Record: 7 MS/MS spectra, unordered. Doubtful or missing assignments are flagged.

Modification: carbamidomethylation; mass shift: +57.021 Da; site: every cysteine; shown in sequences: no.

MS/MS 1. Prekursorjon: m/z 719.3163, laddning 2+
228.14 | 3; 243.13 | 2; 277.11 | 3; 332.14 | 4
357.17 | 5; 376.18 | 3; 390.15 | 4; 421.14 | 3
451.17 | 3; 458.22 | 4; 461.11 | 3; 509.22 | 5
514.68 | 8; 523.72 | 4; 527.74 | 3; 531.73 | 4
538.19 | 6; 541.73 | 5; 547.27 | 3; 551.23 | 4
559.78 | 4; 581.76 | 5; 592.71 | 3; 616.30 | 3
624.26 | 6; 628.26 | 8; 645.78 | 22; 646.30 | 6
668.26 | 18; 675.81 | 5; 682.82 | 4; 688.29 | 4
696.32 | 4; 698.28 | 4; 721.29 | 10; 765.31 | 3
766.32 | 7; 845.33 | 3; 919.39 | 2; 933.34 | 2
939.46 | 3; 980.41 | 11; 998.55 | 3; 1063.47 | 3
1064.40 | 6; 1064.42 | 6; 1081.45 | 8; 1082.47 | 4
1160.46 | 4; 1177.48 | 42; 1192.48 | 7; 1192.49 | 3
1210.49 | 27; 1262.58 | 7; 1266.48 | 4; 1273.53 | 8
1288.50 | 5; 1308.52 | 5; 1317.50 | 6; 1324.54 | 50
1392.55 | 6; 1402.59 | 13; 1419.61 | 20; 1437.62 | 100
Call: INETSQHHDDLE
Match probability: 0.99
Error: +0.9 ppm
Explained intensity: 57%
Labelled peaks:
228.14 | 3 "b2"; 243.13 | 2 "y2-H2O"; 277.11 | 3 "?"; 332.14 | 4 "?"
357.17 | 5 "b3"; 376.18 | 3 "y3"; 390.15 | 4 "?"; 421.14 | 3 "?"
451.17 | 3 "?"; 458.22 | 4 "b4"; 461.11 | 3 "?"; 509.22 | 5 "?"
514.68 | 8 "?"; 523.72 | 4 "?"; 527.74 | 3 "?"; 531.73 | 4 "b9++"
538.19 | 6 "?"; 541.73 | 5 "?"; 547.27 | 3 "?"; 551.23 | 4 "?"
559.78 | 4 "?"; 581.76 | 5 "?"; 592.71 | 3 "?"; 616.30 | 3 "?"
624.26 | 6 "?"; 628.26 | 8 "y5"; 645.78 | 22 "b11++"; 646.30 | 6 "?"
668.26 | 18 "?"; 675.81 | 5 "?"; 682.82 | 4 "?"; 688.29 | 4 "?"
696.32 | 4 "?"; 698.28 | 4 "?"; 721.29 | 10 "?"; 765.31 | 3 "y6"
766.32 | 7 "?"; 845.33 | 3 "?"; 919.39 | 2 "?"; 933.34 | 2 "?"
939.46 | 3 "?"; 980.41 | 11 "y8"; 998.55 | 3 "?"; 1063.47 | 3 "?"
1064.40 | 6 "?"; 1064.42 | 6 "y9-NH3"; 1081.45 | 8 "y9"; 1082.47 | 4 "?"
1160.46 | 4 "b10-NH3"; 1177.48 | 42 "b10"; 1192.48 | 7 "?"; 1192.49 | 3 "y10-H2O"
1210.49 | 27 "y10"; 1262.58 | 7 "?"; 1266.48 | 4 "?"; 1273.53 | 8 "b11-NH3"
1288.50 | 5 "?"; 1308.52 | 5 "?"; 1317.50 | 6 "?"; 1324.54 | 50 "y11"
1392.55 | 6 "?"; 1402.59 | 13 "?"; 1419.61 | 20 "?"; 1437.62 | 100 "prec"

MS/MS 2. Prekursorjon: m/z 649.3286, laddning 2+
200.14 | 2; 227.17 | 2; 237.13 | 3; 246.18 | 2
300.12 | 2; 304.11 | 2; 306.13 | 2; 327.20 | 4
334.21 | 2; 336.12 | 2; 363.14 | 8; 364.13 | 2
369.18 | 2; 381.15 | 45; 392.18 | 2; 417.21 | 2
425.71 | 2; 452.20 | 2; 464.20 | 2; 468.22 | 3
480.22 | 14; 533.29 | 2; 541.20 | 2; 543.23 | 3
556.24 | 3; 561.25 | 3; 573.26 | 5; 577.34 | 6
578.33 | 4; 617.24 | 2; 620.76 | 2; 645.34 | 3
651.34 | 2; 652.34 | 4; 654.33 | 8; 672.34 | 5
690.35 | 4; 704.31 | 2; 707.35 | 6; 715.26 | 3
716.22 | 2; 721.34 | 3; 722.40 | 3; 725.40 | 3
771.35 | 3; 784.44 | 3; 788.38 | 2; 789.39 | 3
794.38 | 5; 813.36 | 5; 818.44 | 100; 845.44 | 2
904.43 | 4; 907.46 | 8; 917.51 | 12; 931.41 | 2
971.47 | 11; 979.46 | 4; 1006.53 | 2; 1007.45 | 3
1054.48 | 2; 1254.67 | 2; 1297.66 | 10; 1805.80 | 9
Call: DQHVPGSPFSVK
Match probability: 0.75
Labelled peaks:
200.14 | 2 "?"; 227.17 | 2 "?"; 237.13 | 3 "internal HV"; 246.18 | 2 "y2"
300.12 | 2 "?"; 304.11 | 2 "?"; 306.13 | 2 "?"; 327.20 | 4 "?"
334.21 | 2 "?"; 336.12 | 2 "?"; 363.14 | 8 "b3-H2O"; 364.13 | 2 "b3-NH3"
369.18 | 2 "?"; 381.15 | 45 "b3"; 392.18 | 2 "?"; 417.21 | 2 "?"
425.71 | 2 "?"; 452.20 | 2 "?"; 464.20 | 2 "?"; 468.22 | 3 "?"
480.22 | 14 "b4"; 533.29 | 2 "?"; 541.20 | 2 "?"; 543.23 | 3 "?"
556.24 | 3 "?"; 561.25 | 3 "?"; 573.26 | 5 "?"; 577.34 | 6 "y5"
578.33 | 4 "?"; 617.24 | 2 "?"; 620.76 | 2 "?"; 645.34 | 3 "?"
651.34 | 2 "?"; 652.34 | 4 "?"; 654.33 | 8 "?"; 672.34 | 5 "?"
690.35 | 4 "?"; 704.31 | 2 "b7-NH3"; 707.35 | 6 "?"; 715.26 | 3 "?"
716.22 | 2 "?"; 721.34 | 3 "b7"; 722.40 | 3 "?"; 725.40 | 3 "?"
771.35 | 3 "?"; 784.44 | 3 "?"; 788.38 | 2 "?"; 789.39 | 3 "?"
794.38 | 5 "?"; 813.36 | 5 "?"; 818.44 | 100 "y8"; 845.44 | 2 "?"
904.43 | 4 "?"; 907.46 | 8 "?"; 917.51 | 12 "y9"; 931.41 | 2 "?"
971.47 | 11 "?"; 979.46 | 4 "?"; 1006.53 | 2 "?"; 1007.45 | 3 "?"
1054.48 | 2 "?"; 1254.67 | 2 "?"; 1297.66 | 10 "prec"; 1805.80 | 9 "?"

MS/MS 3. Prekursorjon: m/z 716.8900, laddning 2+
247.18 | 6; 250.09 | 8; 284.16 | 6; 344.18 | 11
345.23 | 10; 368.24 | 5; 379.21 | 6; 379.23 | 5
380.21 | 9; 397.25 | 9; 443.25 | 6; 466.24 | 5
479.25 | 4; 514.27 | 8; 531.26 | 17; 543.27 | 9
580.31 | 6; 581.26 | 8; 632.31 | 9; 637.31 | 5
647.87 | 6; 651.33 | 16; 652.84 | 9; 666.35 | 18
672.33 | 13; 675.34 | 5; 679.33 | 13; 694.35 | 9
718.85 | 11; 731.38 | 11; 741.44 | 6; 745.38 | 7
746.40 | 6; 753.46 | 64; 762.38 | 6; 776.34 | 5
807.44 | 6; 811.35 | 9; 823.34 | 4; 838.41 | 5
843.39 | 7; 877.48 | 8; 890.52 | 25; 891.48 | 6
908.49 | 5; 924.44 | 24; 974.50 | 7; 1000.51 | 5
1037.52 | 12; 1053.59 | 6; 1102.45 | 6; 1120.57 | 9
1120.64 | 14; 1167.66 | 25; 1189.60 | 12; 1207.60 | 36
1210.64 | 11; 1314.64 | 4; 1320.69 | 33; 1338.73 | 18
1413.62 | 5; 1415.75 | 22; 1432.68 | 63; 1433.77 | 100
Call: HQLYHPALPSLR as its M+1 isotope
Match probability: 0.40
Labelled peaks:
247.18 | 6 "?"; 250.09 | 8 "?"; 284.16 | 6 "?"; 344.18 | 11 "?"
345.23 | 10 "?"; 368.24 | 5 "?"; 379.21 | 6 "b3"; 379.23 | 5 "?"
380.21 | 9 "?"; 397.25 | 9 "?"; 443.25 | 6 "?"; 466.24 | 5 "?"
479.25 | 4 "?"; 514.27 | 8 "?"; 531.26 | 17 "?"; 543.27 | 9 "?"
580.31 | 6 "?"; 581.26 | 8 "?"; 632.31 | 9 "?"; 637.31 | 5 "?"
647.87 | 6 "y11++"; 651.33 | 16 "a5"; 652.84 | 9 "?"; 666.35 | 18 "?"
672.33 | 13 "?"; 675.34 | 5 "?"; 679.33 | 13 "b5"; 694.35 | 9 "?"
718.85 | 11 "?"; 731.38 | 11 "?"; 741.44 | 6 "?"; 745.38 | 7 "?"
746.40 | 6 "?"; 753.46 | 64 "y7"; 762.38 | 6 "?"; 776.34 | 5 "?"
807.44 | 6 "?"; 811.35 | 9 "?"; 823.34 | 4 "?"; 838.41 | 5 "?"
843.39 | 7 "?"; 877.48 | 8 "?"; 890.52 | 25 "y8"; 891.48 | 6 "?"
908.49 | 5 "?"; 924.44 | 24 "?"; 974.50 | 7 "?"; 1000.51 | 5 "?"
1037.52 | 12 "?"; 1053.59 | 6 "y9"; 1102.45 | 6 "?"; 1120.57 | 9 "?"
1120.64 | 14 "?"; 1167.66 | 25 "?"; 1189.60 | 12 "?"; 1207.60 | 36 "?"
1210.64 | 11 "?"; 1314.64 | 4 "?"; 1320.69 | 33 "?"; 1338.73 | 18 "?"
1413.62 | 5 "?"; 1415.75 | 22 "?"; 1432.68 | 63 "?"; 1433.77 | 100 "?"

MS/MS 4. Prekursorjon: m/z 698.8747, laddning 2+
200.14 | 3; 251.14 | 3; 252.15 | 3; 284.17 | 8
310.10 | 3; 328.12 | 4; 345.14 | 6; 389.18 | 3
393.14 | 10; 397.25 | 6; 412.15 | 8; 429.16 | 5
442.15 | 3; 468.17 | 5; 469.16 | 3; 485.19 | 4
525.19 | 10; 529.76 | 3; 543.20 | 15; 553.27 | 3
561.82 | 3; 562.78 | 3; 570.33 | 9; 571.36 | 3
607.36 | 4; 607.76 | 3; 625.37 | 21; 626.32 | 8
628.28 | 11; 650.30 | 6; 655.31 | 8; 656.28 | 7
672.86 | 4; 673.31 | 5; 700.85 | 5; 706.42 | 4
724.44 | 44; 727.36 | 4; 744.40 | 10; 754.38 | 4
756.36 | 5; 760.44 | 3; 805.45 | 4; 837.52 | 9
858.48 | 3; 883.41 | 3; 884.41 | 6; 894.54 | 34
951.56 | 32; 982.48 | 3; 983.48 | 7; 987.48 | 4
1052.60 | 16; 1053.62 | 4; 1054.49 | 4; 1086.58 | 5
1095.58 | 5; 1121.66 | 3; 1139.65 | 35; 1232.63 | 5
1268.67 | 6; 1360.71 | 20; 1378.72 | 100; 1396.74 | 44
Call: QESTGGIVEVLHK
Match probability: 0.99
Error: -0.7 ppm
Explained intensity: 57%
Labelled peaks:
200.14 | 3 "?"; 251.14 | 3 "?"; 252.15 | 3 "?"; 284.17 | 8 "y2"
310.10 | 3 "?"; 328.12 | 4 "?"; 345.14 | 6 "b3"; 389.18 | 3 "?"
393.14 | 10 "?"; 397.25 | 6 "y3"; 412.15 | 8 "?"; 429.16 | 5 "b4-NH3"
442.15 | 3 "?"; 468.17 | 5 "?"; 469.16 | 3 "?"; 485.19 | 4 "b5-H2O"
525.19 | 10 "?"; 529.76 | 3 "?"; 543.20 | 15 "b6-NH3"; 553.27 | 3 "?"
561.82 | 3 "y11-NH3++"; 562.78 | 3 "?"; 570.33 | 9 "y11++"; 571.36 | 3 "?"
607.36 | 4 "y5-H2O"; 607.76 | 3 "?"; 625.37 | 21 "y5"; 626.32 | 8 "y12-NH3++"
628.28 | 11 "?"; 650.30 | 6 "?"; 655.31 | 8 "b7-H2O"; 656.28 | 7 "b7-NH3"
672.86 | 4 "?"; 673.31 | 5 "b7"; 700.85 | 5 "?"; 706.42 | 4 "y6-H2O"
724.44 | 44 "y6"; 727.36 | 4 "?"; 744.40 | 10 "?"; 754.38 | 4 "b8-H2O"
756.36 | 5 "?"; 760.44 | 3 "?"; 805.45 | 4 "?"; 837.52 | 9 "y7"
858.48 | 3 "?"; 883.41 | 3 "b9-H2O"; 884.41 | 6 "b9-NH3"; 894.54 | 34 "y8"
951.56 | 32 "y9"; 982.48 | 3 "b10-H2O"; 983.48 | 7 "b10-NH3"; 987.48 | 4 "?"
1052.60 | 16 "y10"; 1053.62 | 4 "?"; 1054.49 | 4 "?"; 1086.58 | 5 "?"
1095.58 | 5 "b11-H2O"; 1121.66 | 3 "?"; 1139.65 | 35 "y11"; 1232.63 | 5 "b12-H2O"
1268.67 | 6 "y12"; 1360.71 | 20 "?"; 1378.72 | 100 "?"; 1396.74 | 44 "prec"

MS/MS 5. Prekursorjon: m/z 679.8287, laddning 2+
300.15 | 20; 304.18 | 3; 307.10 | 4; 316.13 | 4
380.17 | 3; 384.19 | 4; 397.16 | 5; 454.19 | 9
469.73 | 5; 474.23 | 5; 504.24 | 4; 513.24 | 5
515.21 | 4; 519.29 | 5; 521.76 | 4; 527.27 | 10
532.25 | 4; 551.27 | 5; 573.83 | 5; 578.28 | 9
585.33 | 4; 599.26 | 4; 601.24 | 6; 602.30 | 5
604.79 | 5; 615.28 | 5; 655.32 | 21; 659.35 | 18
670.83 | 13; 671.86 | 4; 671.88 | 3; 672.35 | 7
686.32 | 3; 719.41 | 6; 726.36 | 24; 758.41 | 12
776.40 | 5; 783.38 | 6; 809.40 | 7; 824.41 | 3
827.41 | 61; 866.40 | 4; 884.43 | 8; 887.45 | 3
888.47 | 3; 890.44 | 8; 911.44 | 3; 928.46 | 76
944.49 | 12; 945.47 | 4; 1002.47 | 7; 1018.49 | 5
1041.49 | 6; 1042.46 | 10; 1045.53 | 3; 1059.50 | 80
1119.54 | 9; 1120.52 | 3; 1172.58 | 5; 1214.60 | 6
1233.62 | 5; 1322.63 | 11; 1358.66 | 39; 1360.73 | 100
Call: DAIMTTAQSHQR
Match probability: 0.99
Error: +1.5 ppm
Explained intensity: 48%
Labelled peaks:
300.15 | 20 "b3"; 304.18 | 3 "?"; 307.10 | 4 "?"; 316.13 | 4 "?"
380.17 | 3 "?"; 384.19 | 4 "?"; 397.16 | 5 "?"; 454.19 | 9 "?"
469.73 | 5 "?"; 474.23 | 5 "?"; 504.24 | 4 "?"; 513.24 | 5 "?"
515.21 | 4 "?"; 519.29 | 5 "?"; 521.76 | 4 "?"; 527.27 | 10 "y4"
532.25 | 4 "b5"; 551.27 | 5 "?"; 573.83 | 5 "?"; 578.28 | 9 "y10-NH3++"
585.33 | 4 "?"; 599.26 | 4 "?"; 601.24 | 6 "?"; 602.30 | 5 "?"
604.79 | 5 "?"; 615.28 | 5 "b6-H2O"; 655.32 | 21 "y5"; 659.35 | 18 "?"
670.83 | 13 "prec-H2O++"; 671.86 | 4 "?"; 671.88 | 3 "?"; 672.35 | 7 "?"
686.32 | 3 "b7-H2O"; 719.41 | 6 "?"; 726.36 | 24 "y6"; 758.41 | 12 "?"
776.40 | 5 "?"; 783.38 | 6 "?"; 809.40 | 7 "y7-H2O"; 824.41 | 3 "?"
827.41 | 61 "y7"; 866.40 | 4 "?"; 884.43 | 8 "?"; 887.45 | 3 "?"
888.47 | 3 "?"; 890.44 | 8 "?"; 911.44 | 3 "y8-NH3"; 928.46 | 76 "y8"
944.49 | 12 "?"; 945.47 | 4 "?"; 1002.47 | 7 "?"; 1018.49 | 5 "?"
1041.49 | 6 "y9-H2O"; 1042.46 | 10 "y9-NH3"; 1045.53 | 3 "?"; 1059.50 | 80 "y9"
1119.54 | 9 "?"; 1120.52 | 3 "?"; 1172.58 | 5 "y10"; 1214.60 | 6 "?"
1233.62 | 5 "?"; 1322.63 | 11 "?"; 1358.66 | 39 "?"; 1360.73 | 100 "?"

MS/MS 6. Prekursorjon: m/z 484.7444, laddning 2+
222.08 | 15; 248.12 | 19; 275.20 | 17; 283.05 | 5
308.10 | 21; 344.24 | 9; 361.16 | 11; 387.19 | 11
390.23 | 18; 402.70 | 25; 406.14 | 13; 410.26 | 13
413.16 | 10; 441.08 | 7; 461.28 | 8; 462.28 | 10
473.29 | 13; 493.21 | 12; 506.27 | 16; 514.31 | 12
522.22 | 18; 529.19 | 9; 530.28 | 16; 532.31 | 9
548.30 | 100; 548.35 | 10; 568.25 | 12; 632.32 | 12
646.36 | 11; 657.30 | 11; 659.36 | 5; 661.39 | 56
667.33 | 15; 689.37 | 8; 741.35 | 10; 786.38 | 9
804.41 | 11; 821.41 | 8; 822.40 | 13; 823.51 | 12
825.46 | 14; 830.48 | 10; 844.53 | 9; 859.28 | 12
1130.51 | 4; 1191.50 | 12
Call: FCLSADKK
Match probability: 0.99
Error: -5.6 ppm
Explained intensity: 40%
Labelled peaks:
222.08 | 15 "?"; 248.12 | 19 "?"; 275.20 | 17 "y2"; 283.05 | 5 "?"
308.10 | 21 "b2"; 344.24 | 9 "?"; 361.16 | 11 "?"; 387.19 | 11 "internal LSAD"
390.23 | 18 "y3"; 402.70 | 25 "y7-NH3++"; 406.14 | 13 "?"; 410.26 | 13 "?"
413.16 | 10 "?"; 441.08 | 7 "?"; 461.28 | 8 "y4"; 462.28 | 10 "?"
473.29 | 13 "?"; 493.21 | 12 "?"; 506.27 | 16 "?"; 514.31 | 12 "?"
522.22 | 18 "?"; 529.19 | 9 "?"; 530.28 | 16 "?"; 532.31 | 9 "?"
548.30 | 100 "y5"; 548.35 | 10 "?"; 568.25 | 12 "?"; 632.32 | 12 "?"
646.36 | 11 "?"; 657.30 | 11 "?"; 659.36 | 5 "?"; 661.39 | 56 "y6"
667.33 | 15 "?"; 689.37 | 8 "?"; 741.35 | 10 "?"; 786.38 | 9 "?"
804.41 | 11 "y7-NH3"; 821.41 | 8 "y7"; 822.40 | 13 "?"; 823.51 | 12 "?"
825.46 | 14 "?"; 830.48 | 10 "?"; 844.53 | 9 "?"; 859.28 | 12 "?"
1130.51 | 4 "?"; 1191.50 | 12 "?"

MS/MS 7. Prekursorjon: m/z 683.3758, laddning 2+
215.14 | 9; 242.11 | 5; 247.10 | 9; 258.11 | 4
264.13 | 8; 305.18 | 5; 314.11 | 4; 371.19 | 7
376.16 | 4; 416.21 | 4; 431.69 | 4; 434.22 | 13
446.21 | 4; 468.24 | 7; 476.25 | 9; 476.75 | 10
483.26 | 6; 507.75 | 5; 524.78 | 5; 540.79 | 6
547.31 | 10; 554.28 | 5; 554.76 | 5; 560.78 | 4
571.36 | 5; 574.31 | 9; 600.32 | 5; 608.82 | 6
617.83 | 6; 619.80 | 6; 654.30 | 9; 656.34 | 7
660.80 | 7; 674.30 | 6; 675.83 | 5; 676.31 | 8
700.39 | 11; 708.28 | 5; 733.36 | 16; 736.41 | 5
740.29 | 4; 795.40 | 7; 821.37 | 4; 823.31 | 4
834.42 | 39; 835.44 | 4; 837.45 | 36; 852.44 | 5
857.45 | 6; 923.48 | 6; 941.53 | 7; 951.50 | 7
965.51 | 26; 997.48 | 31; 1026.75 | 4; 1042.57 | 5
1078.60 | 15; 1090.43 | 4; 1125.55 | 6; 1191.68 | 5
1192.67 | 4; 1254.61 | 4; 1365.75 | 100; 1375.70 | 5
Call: SSILQHERPVSI
Match probability: 0.99
Error: -3.0 ppm
Explained intensity: 44%
Labelled peaks:
215.14 | 9 "?"; 242.11 | 5 "?"; 247.10 | 9 "?"; 258.11 | 4 "?"
264.13 | 8 "?"; 305.18 | 5 "?"; 314.11 | 4 "?"; 371.19 | 7 "?"
376.16 | 4 "?"; 416.21 | 4 "?"; 431.69 | 4 "?"; 434.22 | 13 "?"
446.21 | 4 "?"; 468.24 | 7 "?"; 476.25 | 9 "b8++"; 476.75 | 10 "b8++ 13C"
483.26 | 6 "y8++"; 507.75 | 5 "?"; 524.78 | 5 "b9++"; 540.79 | 6 "?"
547.31 | 10 "?"; 554.28 | 5 "?"; 554.76 | 5 "?"; 560.78 | 4 "?"
571.36 | 5 "y5"; 574.31 | 9 "b10++"; 600.32 | 5 "?"; 608.82 | 6 "b11-H2O++"
617.83 | 6 "b11++"; 619.80 | 6 "?"; 654.30 | 9 "?"; 656.34 | 7 "?"
660.80 | 7 "?"; 674.30 | 6 "?"; 675.83 | 5 "?"; 676.31 | 8 "?"
700.39 | 11 "y6"; 708.28 | 5 "?"; 733.36 | 16 "?"; 736.41 | 5 "?"
740.29 | 4 "?"; 795.40 | 7 "b7"; 821.37 | 4 "?"; 823.31 | 4 "?"
834.42 | 39 "?"; 835.44 | 4 "?"; 837.45 | 36 "y7"; 852.44 | 5 "?"
857.45 | 6 "?"; 923.48 | 6 "?"; 941.53 | 7 "?"; 951.50 | 7 "b8"
965.51 | 26 "y8"; 997.48 | 31 "?"; 1026.75 | 4 "?"; 1042.57 | 5 "?"
1078.60 | 15 "y9"; 1090.43 | 4 "?"; 1125.55 | 6 "?"; 1191.68 | 5 "y10"
1192.67 | 4 "?"; 1254.61 | 4 "?"; 1365.75 | 100 "prec"; 1375.70 | 5 "?"

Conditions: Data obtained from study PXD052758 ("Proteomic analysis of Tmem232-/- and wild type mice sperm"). The sample comes from Mus musculus. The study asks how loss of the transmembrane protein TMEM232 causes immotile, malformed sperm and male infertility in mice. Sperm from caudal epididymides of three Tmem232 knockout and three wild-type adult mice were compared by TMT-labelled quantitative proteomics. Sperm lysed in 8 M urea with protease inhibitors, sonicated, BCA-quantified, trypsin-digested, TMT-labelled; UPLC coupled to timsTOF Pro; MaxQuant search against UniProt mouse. Digest: trypsin. What were the spectra measured on? timsTOF Pro. Fragment m/z values are singly charged equivalents where a charge could be assigned, and as recorded otherwise.